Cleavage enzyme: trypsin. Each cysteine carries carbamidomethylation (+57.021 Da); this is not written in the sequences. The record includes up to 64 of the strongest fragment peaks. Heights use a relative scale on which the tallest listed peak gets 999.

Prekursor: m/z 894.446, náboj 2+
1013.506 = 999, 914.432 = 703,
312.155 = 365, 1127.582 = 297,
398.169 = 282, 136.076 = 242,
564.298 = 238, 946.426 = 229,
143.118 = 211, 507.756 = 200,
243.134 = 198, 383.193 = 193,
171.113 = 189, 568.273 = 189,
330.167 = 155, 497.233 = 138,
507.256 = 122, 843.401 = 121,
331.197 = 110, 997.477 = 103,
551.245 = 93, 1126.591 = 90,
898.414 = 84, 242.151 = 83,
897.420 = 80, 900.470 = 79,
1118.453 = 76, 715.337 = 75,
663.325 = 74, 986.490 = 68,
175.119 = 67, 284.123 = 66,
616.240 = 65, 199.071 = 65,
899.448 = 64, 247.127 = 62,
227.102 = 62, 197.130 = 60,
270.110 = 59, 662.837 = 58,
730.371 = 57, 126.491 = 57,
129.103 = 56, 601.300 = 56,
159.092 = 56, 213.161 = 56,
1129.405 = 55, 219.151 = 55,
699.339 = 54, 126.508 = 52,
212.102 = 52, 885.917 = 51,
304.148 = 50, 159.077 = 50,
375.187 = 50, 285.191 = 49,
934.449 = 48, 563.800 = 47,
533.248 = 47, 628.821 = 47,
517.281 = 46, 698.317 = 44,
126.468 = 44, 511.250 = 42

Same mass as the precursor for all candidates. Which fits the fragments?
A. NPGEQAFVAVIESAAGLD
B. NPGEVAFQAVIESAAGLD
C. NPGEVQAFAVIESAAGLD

B - NPGEVAFQAVIESAAGLD. Matches among the b and y ions: 10 for A, 13 for B and 11 for C.

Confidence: 0.99
Fragment matches: y2 247.127, y3 304.148, y4 375.187, y6 533.248, b2 212.102, b4 398.169, b5 497.233, b6 568.273, b7 715.337, b8 843.401, b9 914.432, b10 1013.506, b11 1126.591, b6-NH3 551.245, b7-NH3 698.317, b9-NH3 897.420, prec-NH3++ 885.917, int(AGL) 242.151, int(PGE) 284.123, int(IES-H2O) 312.155, int(IES) 330.167, int(PGEV) 383.193, int(PGEVAF) 601.300